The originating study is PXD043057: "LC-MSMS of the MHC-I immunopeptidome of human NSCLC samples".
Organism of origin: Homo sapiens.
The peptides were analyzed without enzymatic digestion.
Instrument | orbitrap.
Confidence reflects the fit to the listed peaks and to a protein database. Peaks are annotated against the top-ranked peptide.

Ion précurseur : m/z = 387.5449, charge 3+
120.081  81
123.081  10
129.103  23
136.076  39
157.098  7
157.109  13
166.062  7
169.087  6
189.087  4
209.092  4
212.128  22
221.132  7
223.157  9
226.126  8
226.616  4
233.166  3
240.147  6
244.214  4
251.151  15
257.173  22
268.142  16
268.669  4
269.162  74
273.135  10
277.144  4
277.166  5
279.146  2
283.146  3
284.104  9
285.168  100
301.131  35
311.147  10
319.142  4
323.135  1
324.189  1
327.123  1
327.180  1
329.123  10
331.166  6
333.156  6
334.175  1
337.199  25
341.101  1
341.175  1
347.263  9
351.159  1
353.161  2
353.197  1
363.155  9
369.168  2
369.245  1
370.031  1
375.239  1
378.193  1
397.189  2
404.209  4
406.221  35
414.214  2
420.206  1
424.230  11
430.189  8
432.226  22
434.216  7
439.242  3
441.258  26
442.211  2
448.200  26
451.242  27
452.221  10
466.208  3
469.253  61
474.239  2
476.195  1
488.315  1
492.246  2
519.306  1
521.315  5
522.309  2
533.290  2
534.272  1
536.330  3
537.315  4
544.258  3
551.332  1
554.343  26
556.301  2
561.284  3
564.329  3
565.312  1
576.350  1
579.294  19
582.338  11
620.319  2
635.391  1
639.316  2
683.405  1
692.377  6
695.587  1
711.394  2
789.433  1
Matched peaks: 269.162 -> y2 +HL, 432.226 -> y3 +Y, 579.294 -> y4 +F, 692.377 -> y5 +L, 285.168 -> b2 +RQ, 469.253 -> b4 +PS, 582.338 -> b5 +L, 251.151 -> y2-H2O, 414.214 -> y3-H2O, 561.284 -> y4-H2O, 268.142 -> b2-NH3, 451.242 -> b4-H2O, 226.126 -> b4-H2O 2+, 226.616 -> b4-NH3 2+, 564.329 -> b5-H2O, 565.312 -> b5-NH3, 711.394 -> b6-H2O, 257.173 -> a2, 441.258 -> a4, 554.343 -> a5, 273.135 -> int. YH-CO, 301.131 -> int. YH, 448.200 -> int. FYH, 120.081 -> imm F, 136.076 -> imm Y
Top candidate: RQPSLFYHL
Confidence in the match: near certain
Mods: none | Error: -0.8 ppm | Share of listed intensity explained: 63% | Cleavages seen: 5 of 8 | Stretches of unproven order: R1-Q2, P3-S4, H8-L9